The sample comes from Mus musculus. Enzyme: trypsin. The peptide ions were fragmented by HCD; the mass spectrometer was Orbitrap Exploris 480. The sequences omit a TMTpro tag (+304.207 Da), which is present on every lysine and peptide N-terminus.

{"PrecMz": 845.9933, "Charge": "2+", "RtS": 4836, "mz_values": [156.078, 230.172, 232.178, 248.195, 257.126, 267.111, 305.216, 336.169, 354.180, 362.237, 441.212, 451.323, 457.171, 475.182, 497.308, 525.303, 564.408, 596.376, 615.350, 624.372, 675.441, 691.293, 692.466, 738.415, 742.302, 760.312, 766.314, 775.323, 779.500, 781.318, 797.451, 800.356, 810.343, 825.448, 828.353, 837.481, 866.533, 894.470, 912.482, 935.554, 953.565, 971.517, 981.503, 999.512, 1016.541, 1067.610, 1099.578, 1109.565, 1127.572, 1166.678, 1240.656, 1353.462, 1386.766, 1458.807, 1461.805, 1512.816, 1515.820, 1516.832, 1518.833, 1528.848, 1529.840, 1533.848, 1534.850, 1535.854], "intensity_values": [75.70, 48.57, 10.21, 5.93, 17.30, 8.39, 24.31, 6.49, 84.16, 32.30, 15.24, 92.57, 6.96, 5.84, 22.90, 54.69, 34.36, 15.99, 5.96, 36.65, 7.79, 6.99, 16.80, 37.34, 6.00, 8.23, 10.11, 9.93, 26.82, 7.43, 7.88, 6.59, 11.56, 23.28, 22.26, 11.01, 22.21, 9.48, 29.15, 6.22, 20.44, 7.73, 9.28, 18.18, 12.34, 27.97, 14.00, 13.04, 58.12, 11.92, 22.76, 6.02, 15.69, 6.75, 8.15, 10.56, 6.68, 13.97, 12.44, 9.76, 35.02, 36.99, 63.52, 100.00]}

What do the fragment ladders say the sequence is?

The neutral mass calculated from the precursor m/z 845.9933 and charge 2+ is 1689.972 Da.

y ions: C-terminus first, starting mass water plus a proton (19.018):
y1 451.323: +432.305 = K(+304.21)
y2 564.408: +113.085 = L/I
y3 692.466: +128.058 = Q
y4 779.500: +87.034 = S
y5 866.533: +87.033 = S
y6 953.565: +87.032 = S
y7 1067.610: +114.045 = N
y8 1166.678: +99.068 = V
MH+ exceeds the last y ion by 524.30, corresponding to maybe G + Y, after taking off the terminal +304.21; order not shown

The b series is read from the N-terminus and starts from a proton (1.007):
b1 362.237: +361.230 = G with the terminal +304.21
b2 525.303: +163.066 = Y
b3 624.372: +99.069 = V
b4 738.415: +114.043 = N
b5 825.448: +87.033 = S
b6 912.482: +87.034 = S
b7 999.512: +87.030 = S
b8 1127.572: +128.060 = Q
b9 1240.656: +113.084 = L/I
Whole peptide (MH+, less water) minus the last b ion: 432.31 = K(+304.21)

The assignment is GYVNSSSQIK, and calculation gives its mass as 1689.955 Da. These steps cannot tell L from I.

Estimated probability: 99%
Labelled peaks: {"y1": 451.323, "y2": 564.408, "y3": 692.466, "y4": 779.500, "y5": 866.533, "y6": 953.565, "y7": 1067.610, "y8": 1166.678, "b1": 362.237, "b2": 525.303, "b3": 624.372, "b4": 738.415, "b5": 825.448, "b6": 912.482, "b7": 999.512, "b8": 1127.572, "b9": 1240.656, "y3-NH3": 675.441, "y6-H2O": 935.554, "b6-H2O": 894.470, "b7-H2O": 981.503, "b8-H2O": 1109.565, "a2": 497.308, "a3": 596.376, "a5": 797.451, "a7": 971.517, "a8": 1099.578, "prec-NH3²⁺": 837.481, "tag ion": 305.216}